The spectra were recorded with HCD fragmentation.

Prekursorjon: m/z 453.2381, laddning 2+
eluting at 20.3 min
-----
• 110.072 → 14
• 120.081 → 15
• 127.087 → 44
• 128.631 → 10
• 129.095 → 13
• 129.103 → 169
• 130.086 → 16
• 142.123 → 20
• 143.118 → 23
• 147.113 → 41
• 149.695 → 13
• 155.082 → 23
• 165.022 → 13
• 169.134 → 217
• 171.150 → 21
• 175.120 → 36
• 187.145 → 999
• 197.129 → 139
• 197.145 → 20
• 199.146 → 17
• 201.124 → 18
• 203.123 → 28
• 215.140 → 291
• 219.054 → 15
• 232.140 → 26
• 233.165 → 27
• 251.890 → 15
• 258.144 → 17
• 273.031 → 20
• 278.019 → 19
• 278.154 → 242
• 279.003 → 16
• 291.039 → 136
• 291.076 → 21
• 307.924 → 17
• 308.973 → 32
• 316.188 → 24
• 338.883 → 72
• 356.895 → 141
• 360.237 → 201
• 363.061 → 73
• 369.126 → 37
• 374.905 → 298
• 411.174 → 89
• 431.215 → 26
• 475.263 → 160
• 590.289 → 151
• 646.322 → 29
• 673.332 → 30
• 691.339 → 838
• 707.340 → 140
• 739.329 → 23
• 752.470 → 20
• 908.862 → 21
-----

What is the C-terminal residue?
Arginine [R].

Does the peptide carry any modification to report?
Yes. Present: deamidation on N4.

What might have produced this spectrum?
TITN[+0.9840]DKGR (0.99)

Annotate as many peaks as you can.
175.120 is y1+; 187.145 is a2+; 197.129 is b2-H2O+; 215.140 is b2+; 232.140 is y2+; 316.188 is b3+; 360.237 is y3+; 431.215 is b4+; 475.263 is y4+; 590.289 is y5+; 673.332 is y6-H2O+; 691.339 is y6+

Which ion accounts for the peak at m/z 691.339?
m/z 691.339 = y6+; the last 6 residues (TNDKGR), charge 1+.

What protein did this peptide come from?
Heat shock-related 70 kDa protein 2 (HSPA2, P54652), residues 505 to 512; number of other genes with the same peptide: 5.

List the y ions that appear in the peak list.
y1, y2, y3, y4, y5 and y6.